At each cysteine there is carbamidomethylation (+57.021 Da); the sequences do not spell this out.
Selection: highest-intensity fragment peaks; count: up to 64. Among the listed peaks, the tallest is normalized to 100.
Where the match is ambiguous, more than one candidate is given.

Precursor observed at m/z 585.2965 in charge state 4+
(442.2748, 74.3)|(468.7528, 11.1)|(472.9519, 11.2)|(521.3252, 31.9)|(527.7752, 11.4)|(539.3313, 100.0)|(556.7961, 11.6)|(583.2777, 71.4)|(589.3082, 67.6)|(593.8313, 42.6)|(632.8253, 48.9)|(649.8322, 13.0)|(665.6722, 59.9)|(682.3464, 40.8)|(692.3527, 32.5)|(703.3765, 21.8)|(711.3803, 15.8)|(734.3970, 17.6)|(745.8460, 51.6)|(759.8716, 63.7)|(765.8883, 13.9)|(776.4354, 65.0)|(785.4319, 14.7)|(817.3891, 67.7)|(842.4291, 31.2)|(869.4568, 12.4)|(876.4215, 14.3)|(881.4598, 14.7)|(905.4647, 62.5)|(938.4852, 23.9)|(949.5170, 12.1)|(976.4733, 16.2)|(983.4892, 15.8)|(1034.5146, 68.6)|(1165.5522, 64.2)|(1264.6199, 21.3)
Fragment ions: 583.2777 (y10^2); 632.8253 (y11^2); 665.6722 (y18^3); 682.3464 (y12^2); 776.4354 (y7); 876.4215 (b8); 905.4647 (y8); 1034.5146 (y9); 1165.5522 (y10); 1264.6199 (y11)
Sequence: VDEPSKYGVVVMEESTGRVEK (prob. 0.90)
Elemental formula: C100H164N26O36S | Theoretical neutral mass: 2337.1522 Da | Backbone bonds with an ion: 8 of 20 | Organism: Arabidopsis thaliana | Neutral mass: 2337.157 Da | Residues whose order the peaks leave open: V1-E3, P4-G8, S15-K21

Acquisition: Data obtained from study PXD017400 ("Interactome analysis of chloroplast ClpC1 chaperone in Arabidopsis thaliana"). Species: Arabidopsis thaliana. The sample: material: rosette leaf, StrepTactin affinity eluate. Digested with trypsin. The instrument used was Q Exactive.